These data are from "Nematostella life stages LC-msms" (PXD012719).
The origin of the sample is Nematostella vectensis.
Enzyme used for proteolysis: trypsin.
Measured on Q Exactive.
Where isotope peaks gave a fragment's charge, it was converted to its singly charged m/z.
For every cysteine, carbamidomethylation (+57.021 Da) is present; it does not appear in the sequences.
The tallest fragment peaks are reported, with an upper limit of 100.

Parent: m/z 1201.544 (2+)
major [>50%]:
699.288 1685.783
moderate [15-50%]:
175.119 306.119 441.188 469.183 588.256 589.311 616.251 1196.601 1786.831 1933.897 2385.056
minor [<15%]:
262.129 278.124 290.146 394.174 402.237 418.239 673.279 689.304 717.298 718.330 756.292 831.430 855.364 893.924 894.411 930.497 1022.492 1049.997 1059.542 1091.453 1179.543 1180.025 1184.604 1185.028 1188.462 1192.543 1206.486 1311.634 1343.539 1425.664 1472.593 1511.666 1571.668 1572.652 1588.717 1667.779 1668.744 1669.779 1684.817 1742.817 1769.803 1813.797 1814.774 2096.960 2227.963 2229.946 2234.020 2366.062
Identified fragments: 175.119 [y1 +R], 290.146 [y2 +D], 418.239 [y3 +K], 589.311 [y5 +GN], 831.430 [y7 +LE], 930.497 [y8 +V], 1059.542 [y9 +E], 1196.601 [y10 +H], 1311.634 [y11 +D], 1425.664 [y12 +N], 1588.717 [y13 +Y], 1685.783 [y14 +P], 1786.831 [y15 +T], 893.924 [y15^2+], 1933.897 [y16 +F], 2096.960 [y17 +Y], 2234.020 [y18 +H], 306.119 [b3 +(-17.03)-QGH], 469.183 [b4 +Y], 616.251 [b5 +F], 717.298 [b6 +T], 1091.453 [b9 +PYN], 1206.486 [b10 +D], 1343.539 [b11 +H], 1472.593 [b12 +E], 1571.668 [b13 +V], 1813.797 [b15 +LE], 2227.963 [b19], 1667.779 [y14-18], 1668.744 [y14-17], 1769.803 [y15-17], 699.288 [b6-18], 1188.462 [b10-18], 278.124 [a3], 441.188 [a4], 588.256 [a5], 689.304 [a6], 1192.543 [parent-18^2+], 756.292 [internal PYNDHE]
Candidates:
1. (-17.03)-QGHYFTPYNDHEVLEGNKDR | 99%
Bond coverage: 16 of 19
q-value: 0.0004
Protein match: Uncharacterized protein (NEMVEDRAFT_v1g247592, A7SV43)
Position in protein: 744-763
Neutral mass: 2401.073 Da
Residues the ladder does not order: Q1-G2, L14-E15, G16-N17